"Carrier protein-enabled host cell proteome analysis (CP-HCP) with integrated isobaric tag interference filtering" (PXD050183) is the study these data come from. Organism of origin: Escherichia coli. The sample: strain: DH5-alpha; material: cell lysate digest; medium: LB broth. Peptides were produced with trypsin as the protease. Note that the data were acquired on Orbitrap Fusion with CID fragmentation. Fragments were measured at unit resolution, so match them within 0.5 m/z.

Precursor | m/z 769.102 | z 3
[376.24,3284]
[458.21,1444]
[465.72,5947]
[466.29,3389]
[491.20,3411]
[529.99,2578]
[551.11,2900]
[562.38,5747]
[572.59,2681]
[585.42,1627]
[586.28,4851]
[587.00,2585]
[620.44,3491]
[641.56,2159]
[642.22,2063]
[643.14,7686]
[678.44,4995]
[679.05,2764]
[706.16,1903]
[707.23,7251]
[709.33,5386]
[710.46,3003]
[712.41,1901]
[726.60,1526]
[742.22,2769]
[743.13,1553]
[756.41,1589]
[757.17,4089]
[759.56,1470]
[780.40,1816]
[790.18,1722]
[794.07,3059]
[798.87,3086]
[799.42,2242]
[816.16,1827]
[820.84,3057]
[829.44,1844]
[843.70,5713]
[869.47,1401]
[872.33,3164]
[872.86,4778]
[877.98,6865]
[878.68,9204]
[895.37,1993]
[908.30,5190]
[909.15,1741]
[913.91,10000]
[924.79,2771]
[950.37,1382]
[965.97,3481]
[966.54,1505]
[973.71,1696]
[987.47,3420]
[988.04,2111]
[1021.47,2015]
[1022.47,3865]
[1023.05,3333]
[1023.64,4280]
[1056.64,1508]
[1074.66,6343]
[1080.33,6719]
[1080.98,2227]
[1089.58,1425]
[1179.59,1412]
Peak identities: y1 376.24, y2 491.20, y4 709.33, y5 780.40, y6 895.37, y7 1023.64, y9 1179.59, b3 586.28, b5 829.44, b11 2+ 706.16, b13 2+ 798.87, b14 2+ 872.86, b15 2+ 908.30, b16 2+ 965.97, y4 M+1 710.46
ID: LDK[+229.1629]DQLIAGVQDAFADK[+229.1629], probability 0.99
Molecular formula: C97[13C]8H171N23[15N]2O32
Backbone bonds with an ion: 10 of 16
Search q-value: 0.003
Protein match: FKBP-type peptidyl-prolyl cis-trans isomerase FkpA (fkpA, P65765)
Species: Escherichia coli